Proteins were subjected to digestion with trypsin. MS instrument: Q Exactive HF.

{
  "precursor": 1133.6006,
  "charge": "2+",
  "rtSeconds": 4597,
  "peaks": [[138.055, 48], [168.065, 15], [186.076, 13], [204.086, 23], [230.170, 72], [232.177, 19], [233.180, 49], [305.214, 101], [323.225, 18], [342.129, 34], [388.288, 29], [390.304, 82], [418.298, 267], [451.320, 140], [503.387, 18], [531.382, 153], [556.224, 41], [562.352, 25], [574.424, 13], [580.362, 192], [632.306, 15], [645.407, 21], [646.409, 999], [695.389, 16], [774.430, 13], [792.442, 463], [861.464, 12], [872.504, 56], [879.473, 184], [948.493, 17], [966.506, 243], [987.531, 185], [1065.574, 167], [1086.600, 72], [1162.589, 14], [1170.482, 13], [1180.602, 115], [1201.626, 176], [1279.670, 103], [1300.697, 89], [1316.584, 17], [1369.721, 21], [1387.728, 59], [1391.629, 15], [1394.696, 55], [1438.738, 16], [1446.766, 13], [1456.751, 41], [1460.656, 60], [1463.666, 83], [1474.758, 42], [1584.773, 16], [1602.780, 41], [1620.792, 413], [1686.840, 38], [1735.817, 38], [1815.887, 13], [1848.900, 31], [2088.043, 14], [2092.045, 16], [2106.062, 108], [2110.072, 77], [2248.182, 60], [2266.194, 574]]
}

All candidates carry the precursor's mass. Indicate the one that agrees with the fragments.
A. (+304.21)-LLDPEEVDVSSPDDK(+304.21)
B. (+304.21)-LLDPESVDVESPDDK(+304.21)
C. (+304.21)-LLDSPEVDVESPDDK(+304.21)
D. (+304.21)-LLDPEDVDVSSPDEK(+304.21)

Answer: D
A count of matched b and y ions gives 10 for A, 10 for B, 8 for C and 25 for D.

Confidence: firm, 99%
Assignments:
m/z 451.32: y1
m/z 580.36: y2
m/z 695.39: y3
m/z 792.44: y4
m/z 879.47: y5
m/z 966.51: y6
m/z 1065.57: y7
m/z 1180.60: y8
m/z 1279.67: y9
m/z 1394.70: y10
m/z 1620.79: y12
m/z 1735.82: y13
m/z 1848.90: y14
m/z 418.30: b1
m/z 531.38: b2
m/z 646.41: b3
m/z 872.50: b5
m/z 987.53: b6
m/z 1086.60: b7
m/z 1201.63: b8
m/z 1300.70: b9
m/z 1387.73: b10
m/z 1474.76: b11
m/z 1686.84: b13
m/z 1815.89: b14
m/z 562.35: y2-H2O
m/z 774.43: y4-H2O
m/z 861.46: y5-H2O
m/z 948.49: y6-H2O
m/z 1162.59: y8-H2O
m/z 1602.78: y12-H2O
m/z 1369.72: b10-H2O
m/z 1456.75: b11-H2O
m/z 390.30: a1
m/z 503.39: a2
m/z 1446.77: a11
m/z 2266.19: precursor
m/z 342.13: DPE internal
m/z 556.22: PEDVD internal
m/z 305.21: intact tag